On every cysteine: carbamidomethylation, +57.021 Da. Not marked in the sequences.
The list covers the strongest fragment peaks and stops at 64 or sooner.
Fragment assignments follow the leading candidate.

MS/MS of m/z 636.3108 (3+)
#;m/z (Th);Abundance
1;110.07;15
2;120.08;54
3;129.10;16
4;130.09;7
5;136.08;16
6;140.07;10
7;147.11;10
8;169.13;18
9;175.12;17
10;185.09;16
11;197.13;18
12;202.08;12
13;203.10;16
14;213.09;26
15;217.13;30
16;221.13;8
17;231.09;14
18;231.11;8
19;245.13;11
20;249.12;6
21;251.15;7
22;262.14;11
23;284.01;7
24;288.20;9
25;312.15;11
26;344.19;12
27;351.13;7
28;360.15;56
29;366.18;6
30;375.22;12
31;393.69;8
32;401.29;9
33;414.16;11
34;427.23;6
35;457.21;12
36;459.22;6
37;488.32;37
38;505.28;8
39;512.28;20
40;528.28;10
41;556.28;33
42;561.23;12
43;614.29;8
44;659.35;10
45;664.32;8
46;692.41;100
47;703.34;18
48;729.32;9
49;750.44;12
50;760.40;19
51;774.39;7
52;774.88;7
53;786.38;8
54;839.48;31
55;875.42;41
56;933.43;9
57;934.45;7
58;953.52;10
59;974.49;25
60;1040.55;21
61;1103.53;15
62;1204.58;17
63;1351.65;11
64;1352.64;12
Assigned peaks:
  147.11 y1
  262.14 y2
  375.22 y3
  512.28 y4
  659.35 y5
  760.40 y6
  875.42 y7
  974.49 y8
  1103.53 y9
  1204.58 y10
  1351.65 y11
  774.39 y13^2+
  245.13 b2
  360.15 b3
  457.21 b4
  556.28 b5
  703.34 b6
  933.43 b8
  129.10 y1-H2O
  130.09 y1-NH3
  786.38 b7-H2O
  217.13 a2
  528.28 a5
  169.13 int PV-CO
  185.09 int DP-CO
  197.13 int PV
  213.09 int DP
  221.13 int FT-CO
  231.11 int FT-H2O
  249.12 int FT
  251.15 int HL
  312.15 int DPV
  344.19 int PVF
  366.18 int HLD
  459.22 int FDPV
  110.07 imm. H
  120.08 imm. F
  774.88 y13^2+ 13C
Best candidate: PFDPVFTEVDTFHLDK
Estimated confidence: 0.99
Mods: none
Formula: C90H127N19O27
Precursor error: -2.3 ppm
Backbone bonds with an ion: 14 of 15
Species: Homo sapiens
Order not shown by the fragments: P1-F2
Likely interfering peptide: ETSNFGFSLLR, charge 2, m/z 635.82; its peaks: y1 175.12, y2 288.20, y3 401.29, y4 488.32, y6 692.41, y7 839.48, y8 953.52, y9 1040.55

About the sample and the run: Organism(s): Homo sapiens. Fragmentation method: HCD.